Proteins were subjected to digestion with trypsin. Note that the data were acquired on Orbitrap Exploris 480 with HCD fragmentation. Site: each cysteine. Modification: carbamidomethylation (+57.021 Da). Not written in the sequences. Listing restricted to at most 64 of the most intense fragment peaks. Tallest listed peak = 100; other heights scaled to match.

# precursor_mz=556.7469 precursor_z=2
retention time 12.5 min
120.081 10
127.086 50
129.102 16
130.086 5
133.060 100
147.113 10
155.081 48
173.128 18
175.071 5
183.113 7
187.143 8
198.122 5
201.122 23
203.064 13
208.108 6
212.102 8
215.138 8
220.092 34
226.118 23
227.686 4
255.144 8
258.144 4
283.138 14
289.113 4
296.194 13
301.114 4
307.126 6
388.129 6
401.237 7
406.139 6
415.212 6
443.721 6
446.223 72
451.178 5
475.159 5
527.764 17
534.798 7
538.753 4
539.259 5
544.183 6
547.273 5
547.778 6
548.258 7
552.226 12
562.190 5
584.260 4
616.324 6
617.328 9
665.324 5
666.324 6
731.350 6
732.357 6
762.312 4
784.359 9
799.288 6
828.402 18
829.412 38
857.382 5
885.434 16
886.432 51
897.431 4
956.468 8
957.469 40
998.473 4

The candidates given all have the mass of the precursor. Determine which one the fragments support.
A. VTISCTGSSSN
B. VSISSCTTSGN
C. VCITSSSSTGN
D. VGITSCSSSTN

The answer is VTISCTGSSSN, option A.

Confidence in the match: 99%
Matched peaks:
133.060 y1
220.092 y2
307.126 y3
451.178 y5
552.226 y6
799.288 y8
201.122 b2
401.237 b4
203.064 y2-NH3
289.113 y3-H2O
183.113 b2-H2O
296.194 b3-H2O
173.128 a2
406.139 internal SCTG